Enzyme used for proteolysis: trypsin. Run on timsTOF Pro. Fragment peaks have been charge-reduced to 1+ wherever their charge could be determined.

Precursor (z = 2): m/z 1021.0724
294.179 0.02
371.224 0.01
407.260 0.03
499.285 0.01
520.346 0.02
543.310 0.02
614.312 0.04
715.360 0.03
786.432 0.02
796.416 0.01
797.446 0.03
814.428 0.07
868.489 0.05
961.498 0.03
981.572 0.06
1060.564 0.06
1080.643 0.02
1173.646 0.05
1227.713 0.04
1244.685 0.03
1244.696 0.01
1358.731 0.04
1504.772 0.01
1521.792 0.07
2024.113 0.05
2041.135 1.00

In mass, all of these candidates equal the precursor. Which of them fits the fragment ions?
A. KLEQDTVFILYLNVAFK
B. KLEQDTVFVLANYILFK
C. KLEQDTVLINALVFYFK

B, that is, KLEQDTVFVLANYILFK. Compare the matched b and y ions: 9 for A, 19 for B and 7 for C.

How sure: 99%
Matched peaks: y2 (294.18), b3 (371.22), y3 (407.26), b4 (499.29), y4 (520.35), b5 (614.31), b6 (715.36), a7 (786.43), b7-18 (796.42), y6 (797.45), b7 (814.43), y7 (868.49), b8 (961.50), y8 (981.57), b9 (1060.56), y9 (1080.64), b10 (1173.65), y10 (1227.71), b11 (1244.69), b12 (1358.73), b13-17 (1504.77), b13 (1521.79), precursor (2041.14)